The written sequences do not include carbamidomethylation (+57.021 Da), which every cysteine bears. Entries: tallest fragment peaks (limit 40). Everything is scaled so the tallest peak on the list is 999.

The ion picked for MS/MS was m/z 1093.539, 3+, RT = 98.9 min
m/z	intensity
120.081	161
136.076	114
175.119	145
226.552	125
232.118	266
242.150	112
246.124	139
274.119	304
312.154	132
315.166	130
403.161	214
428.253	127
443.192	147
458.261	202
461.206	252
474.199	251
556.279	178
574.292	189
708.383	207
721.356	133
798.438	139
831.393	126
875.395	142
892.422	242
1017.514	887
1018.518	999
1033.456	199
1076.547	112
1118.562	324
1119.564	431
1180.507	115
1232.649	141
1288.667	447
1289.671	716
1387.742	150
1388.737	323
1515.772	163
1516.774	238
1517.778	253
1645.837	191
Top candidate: SWEALPYPVSQGWVYPVDEFLKNDPDVK
Match confidence: weak
Lower-ranked matches: none
Observed mass: 3277.595 Da
Peak identities:
120.081	161	imm. F
136.076	114	imm. Y
175.119	145	none
226.552	125	none
232.118	266	none
242.150	112	none
246.124	139	a2
274.119	304	b2
312.154	132	int. PVD
315.166	130	int. VSQ
403.161	214	b3
428.253	127	none
443.192	147	none
458.261	202	y4
461.206	252	none
474.199	251	b4
556.279	178	none
574.292	189	none
708.383	207	none
721.356	133	none
798.438	139	none
831.393	126	none
875.395	142	none
892.422	242	none
1017.514	887	none
1018.518	999	none
1033.456	199	none
1076.547	112	none
1118.562	324	none
1119.564	431	none
1180.507	115	none
1232.649	141	none
1288.667	447	none
1289.671	716	none
1387.742	150	none
1388.737	323	none
1515.772	163	y13
1516.774	238	y13 isotope
1517.778	253	y13 2nd isotope
1645.837	191	none

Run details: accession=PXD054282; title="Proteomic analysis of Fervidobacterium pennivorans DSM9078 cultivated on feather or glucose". Organism of origin: Fervidobacterium pennivorans DSM 9078. Sample details: strain: DSM 9078; genome: CP003260. Digestion enzyme: trypsin. Instrument = Orbitrap Exploris 480.